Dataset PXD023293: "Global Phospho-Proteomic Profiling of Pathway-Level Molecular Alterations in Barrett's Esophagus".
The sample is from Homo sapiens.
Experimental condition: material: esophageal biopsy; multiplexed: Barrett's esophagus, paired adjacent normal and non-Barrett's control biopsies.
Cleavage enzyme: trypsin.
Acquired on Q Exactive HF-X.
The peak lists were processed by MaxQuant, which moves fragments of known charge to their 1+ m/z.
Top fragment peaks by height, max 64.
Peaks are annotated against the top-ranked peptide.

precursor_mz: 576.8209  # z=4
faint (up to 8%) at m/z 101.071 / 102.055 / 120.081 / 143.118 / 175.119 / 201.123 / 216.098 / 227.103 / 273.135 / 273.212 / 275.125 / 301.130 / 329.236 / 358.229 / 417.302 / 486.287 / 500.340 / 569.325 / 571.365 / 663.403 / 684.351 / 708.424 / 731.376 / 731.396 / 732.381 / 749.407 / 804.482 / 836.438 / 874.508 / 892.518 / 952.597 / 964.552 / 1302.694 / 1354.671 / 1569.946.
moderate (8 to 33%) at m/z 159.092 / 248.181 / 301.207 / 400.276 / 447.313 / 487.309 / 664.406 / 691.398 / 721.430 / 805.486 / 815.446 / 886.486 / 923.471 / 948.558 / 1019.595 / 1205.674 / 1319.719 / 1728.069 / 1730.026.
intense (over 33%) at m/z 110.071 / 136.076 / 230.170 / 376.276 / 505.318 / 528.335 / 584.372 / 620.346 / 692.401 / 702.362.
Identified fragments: 376.28 [y1 +K[+229.1629]], 447.31 [y2 +A], 584.37 [y3 +H], 721.43 [y4 +H], 948.56 [y7 +GGL], 1019.60 [y8 +A], 1205.67 [y9 +W], 1319.72 [y10 +N], 358.23 [b1 +[+229.1629]-Q], 486.29 [b2 +Q], 702.36 [b4 +TD], 815.45 [b5 +I], 886.49 [b6 +A], 874.51 [y6-NH3], 1302.69 [y10-NH3], 569.33 [b3-H2O], 684.35 [b4-H2O], 101.07 [Q immonium], 110.07 [H immonium], 159.09 [W immonium], 230.17 [cleaved tag]
Candidate sequences: {"[+229.1629]-QQTDIAVNWAGGLHHAK[+229.1629]": 0.99}
Mods: a TMT 6/10/11-plex tag on the N-terminus and a TMT 6/10/11-plex tag on K17
Calculated monoisotopic mass: 2303.2540 Da
Precursor error: +0.2 ppm
Intensity explained: 45%
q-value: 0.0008
Source protein: Histone deacetylase 1 (HDAC1, Q13547)
Species: Homo sapiens
Order not shown by the fragments: T3-D4, G11-L13